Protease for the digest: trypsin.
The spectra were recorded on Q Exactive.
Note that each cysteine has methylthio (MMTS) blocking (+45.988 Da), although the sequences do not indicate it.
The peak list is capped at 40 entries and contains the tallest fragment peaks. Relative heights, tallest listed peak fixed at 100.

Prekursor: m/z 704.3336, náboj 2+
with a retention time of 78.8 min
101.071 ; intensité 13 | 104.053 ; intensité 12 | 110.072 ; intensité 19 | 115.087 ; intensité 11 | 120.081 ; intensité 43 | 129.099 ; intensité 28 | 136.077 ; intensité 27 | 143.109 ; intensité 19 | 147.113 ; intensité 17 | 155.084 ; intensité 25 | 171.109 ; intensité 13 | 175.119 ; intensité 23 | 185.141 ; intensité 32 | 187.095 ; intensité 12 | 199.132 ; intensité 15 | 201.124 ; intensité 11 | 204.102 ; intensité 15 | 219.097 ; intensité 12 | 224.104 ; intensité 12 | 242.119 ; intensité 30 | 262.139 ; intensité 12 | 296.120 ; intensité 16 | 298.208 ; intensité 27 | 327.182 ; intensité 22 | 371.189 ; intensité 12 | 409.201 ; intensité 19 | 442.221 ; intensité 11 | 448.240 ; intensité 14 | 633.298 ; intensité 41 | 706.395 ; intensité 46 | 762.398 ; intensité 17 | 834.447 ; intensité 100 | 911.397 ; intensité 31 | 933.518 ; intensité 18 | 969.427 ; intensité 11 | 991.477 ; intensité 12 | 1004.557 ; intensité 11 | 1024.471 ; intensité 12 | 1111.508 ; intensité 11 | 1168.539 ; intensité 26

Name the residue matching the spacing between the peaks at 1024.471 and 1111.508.
That is a gap of 87.037, so it matches serine (S) (residue mass 87.032).

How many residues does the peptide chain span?
The peptide is 14 residues long.

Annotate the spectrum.
147.113,y(1) +K
262.139,y(2) +D
448.240,y(4) +SV
762.398,y(7) +SVQ
911.397,y(8) +C
1024.471,y(9) +L
1111.508,y(10) +S
1168.539,y(11) +G
633.298,y(12)²⁺ +P
115.087,a(2)
101.071,Q immonium

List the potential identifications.
AAPGSLCSVQSVDK - 0.99

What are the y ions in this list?
y1, y2, y4, y7, y8, y9, y10, y11 and y12.

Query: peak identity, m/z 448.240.
m/z 448.240, ion y(4), the last 4 residues (SVDK), charge 1+.